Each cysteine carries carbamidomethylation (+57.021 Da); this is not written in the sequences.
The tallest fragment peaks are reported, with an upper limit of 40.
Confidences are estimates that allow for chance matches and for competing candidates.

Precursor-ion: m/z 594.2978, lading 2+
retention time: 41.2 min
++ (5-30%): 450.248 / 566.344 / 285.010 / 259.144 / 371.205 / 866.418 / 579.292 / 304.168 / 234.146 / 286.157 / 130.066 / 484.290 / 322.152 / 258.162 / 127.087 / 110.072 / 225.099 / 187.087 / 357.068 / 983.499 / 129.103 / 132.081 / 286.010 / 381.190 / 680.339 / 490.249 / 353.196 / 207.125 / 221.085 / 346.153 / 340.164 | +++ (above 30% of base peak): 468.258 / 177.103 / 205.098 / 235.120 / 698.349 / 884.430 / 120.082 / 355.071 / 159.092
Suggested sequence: GFVWTEPHSK
Estimated probability: 99%
Other possibilities: none in contention
Theoretical neutral mass: 1186.5771 Da | Precursor mass error: +3.3 ppm | Explained intensity: 79% | Bond coverage: 6 of 9 | Organism: Homo sapiens | Order taken from the database: G1-F2, T5-E6, S9-K10
Matched peaks:
y2 +SK	234.146
y3 +H	371.205
y4 +P	468.258
y6 +TE	698.349
y7 +W	884.430
y8 +V	983.499
b2 +GF	205.098
b3 +V	304.168
b4 +W	490.249
y1-H2O	129.103
y3-H2O	353.196
y4-H2O	450.248
y5-H2O	579.292
y6-H2O	680.339
y7-H2O	866.418
b2-H2O	187.087
b3-H2O	286.157
a2	177.103
internal PH-CO	207.125
internal HS	225.099
internal PH	235.120
internal PHS	322.152
immonium H	110.072
immonium F	120.082
immonium W	159.092

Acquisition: Sample source (organism): Homo sapiens. The peptide ions were fragmented by HCD.